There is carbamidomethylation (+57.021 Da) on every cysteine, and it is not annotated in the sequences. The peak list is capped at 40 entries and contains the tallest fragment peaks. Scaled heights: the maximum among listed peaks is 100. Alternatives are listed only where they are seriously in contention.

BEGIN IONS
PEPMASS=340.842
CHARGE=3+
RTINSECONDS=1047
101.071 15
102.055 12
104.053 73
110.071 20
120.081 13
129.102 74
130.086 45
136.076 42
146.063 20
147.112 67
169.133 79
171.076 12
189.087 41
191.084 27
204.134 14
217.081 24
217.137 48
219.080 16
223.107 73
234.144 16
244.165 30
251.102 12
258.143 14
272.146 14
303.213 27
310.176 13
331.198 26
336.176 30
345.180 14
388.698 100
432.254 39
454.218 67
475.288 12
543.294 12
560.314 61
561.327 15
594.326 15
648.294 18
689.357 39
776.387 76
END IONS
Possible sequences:
- IMSEQERK (confident)
PTMs: none; Elemental formula: C41H73N13O15S; Calculated mass: 1019.5070 Da; Protein match: CCR4-NOT transcription complex subunit 6-like (CNOT6L, Q96LI5); Position in protein: 271-278
Fragment ions: y6²⁺ 388.698 | y6 776.387 | y1-H2O 129.102 | immonium M 104.053 | y1 147.112 | y7²⁺ 454.218 | y4 560.314 | a2 217.137 | y1-NH3 130.086 | internal SE-CO 189.087 | y3 432.254 | y5 689.357 | y5-H2O²⁺ 336.176 | internal MS-CO 191.084 | y2 303.213 | internal SE 217.081 | internal MS 219.080 | immonium Q 101.071 | y4-NH3²⁺ 272.146 | y5²⁺ 345.180 | immonium E 102.055

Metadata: In terms of species, the sample is from Homo sapiens. Sample details: material: colorectal tissue, microdissected cells (FFPE); clinical group: adenoma. Proteins were cut into peptides with trypsin. Ion dissociation was performed by HCD.